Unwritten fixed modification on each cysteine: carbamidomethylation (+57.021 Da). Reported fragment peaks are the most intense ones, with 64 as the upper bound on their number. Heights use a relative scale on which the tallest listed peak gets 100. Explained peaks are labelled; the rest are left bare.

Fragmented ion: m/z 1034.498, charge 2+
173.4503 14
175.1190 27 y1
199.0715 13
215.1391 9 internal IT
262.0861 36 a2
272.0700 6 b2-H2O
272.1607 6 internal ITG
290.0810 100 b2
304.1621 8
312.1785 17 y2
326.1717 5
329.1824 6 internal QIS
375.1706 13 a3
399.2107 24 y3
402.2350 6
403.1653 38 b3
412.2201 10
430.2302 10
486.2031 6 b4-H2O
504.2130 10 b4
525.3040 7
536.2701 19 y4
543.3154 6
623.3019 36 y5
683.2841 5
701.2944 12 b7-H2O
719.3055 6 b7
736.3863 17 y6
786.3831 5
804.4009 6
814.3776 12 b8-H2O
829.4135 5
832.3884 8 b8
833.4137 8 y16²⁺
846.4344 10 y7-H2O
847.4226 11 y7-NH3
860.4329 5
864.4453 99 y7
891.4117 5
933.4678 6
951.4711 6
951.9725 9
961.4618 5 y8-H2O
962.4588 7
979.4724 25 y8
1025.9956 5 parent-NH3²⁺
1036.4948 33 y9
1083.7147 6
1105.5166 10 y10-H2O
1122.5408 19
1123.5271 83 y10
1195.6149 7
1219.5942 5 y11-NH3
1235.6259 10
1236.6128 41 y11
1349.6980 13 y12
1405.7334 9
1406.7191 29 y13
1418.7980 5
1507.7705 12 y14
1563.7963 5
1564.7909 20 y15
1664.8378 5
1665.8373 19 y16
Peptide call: CEITGTGLISGN[Deamidated]QISHSHR, 99%
Modified residues: deamidation on N12 | Formula: C84H138N28O31S | Explained intensity: 80% | Backbone bonds with an ion: 17 of 18 | From protein: Large ribosomal subunit protein bL28 (rpmB, Q8RDR9) | Protein positions: 4-22 | Order taken from the database: C1-E2

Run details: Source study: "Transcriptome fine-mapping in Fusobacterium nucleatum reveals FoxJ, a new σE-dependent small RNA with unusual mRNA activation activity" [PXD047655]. The sample comes from Fusobacterium nucleatum subsp. nucleatum ATCC 23726. Recorded for this sample: strain: ATCC 23726; material: cells; genome: NZ_CP028109.1. Proteolytic enzyme: trypsin. How were the spectra acquired? On Orbitrap Fusion, using HCD.